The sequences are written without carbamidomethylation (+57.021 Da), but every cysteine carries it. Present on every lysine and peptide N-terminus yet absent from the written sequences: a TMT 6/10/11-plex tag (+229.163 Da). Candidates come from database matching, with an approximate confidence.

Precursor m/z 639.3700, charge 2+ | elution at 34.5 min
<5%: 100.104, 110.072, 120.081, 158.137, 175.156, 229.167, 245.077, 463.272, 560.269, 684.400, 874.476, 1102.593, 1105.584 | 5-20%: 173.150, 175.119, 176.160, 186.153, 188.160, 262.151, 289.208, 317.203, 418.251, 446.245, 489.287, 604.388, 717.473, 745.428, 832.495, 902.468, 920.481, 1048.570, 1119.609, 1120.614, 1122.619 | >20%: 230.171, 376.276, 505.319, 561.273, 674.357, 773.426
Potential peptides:
  SEDLVEK, probability 0.80
  SEDIVEK, probability 0.10
Mass alone cannot separate the I and L versions.
Neutral mass: 1276.725 Da
Matched peaks for the leading candidate: cleaved tag (230.171), internal ED (245.077), a1 (289.208), b1 (317.203), y1 (376.276), a2 (418.251), b2 (446.245), y2 (505.319), b3 (561.273), y3 (604.388), b4 (674.357), y4 (717.473), a5 (745.428), b5 (773.426), y5 (832.495), a6 (874.476), b6 (902.468)

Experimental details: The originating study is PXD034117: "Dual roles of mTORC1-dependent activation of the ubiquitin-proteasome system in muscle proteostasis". Species of origin: Mus musculus. Conditions of this sample: material: skeletal muscle. Enzyme used for proteolysis: trypsin. Spectra from Q Exactive HF.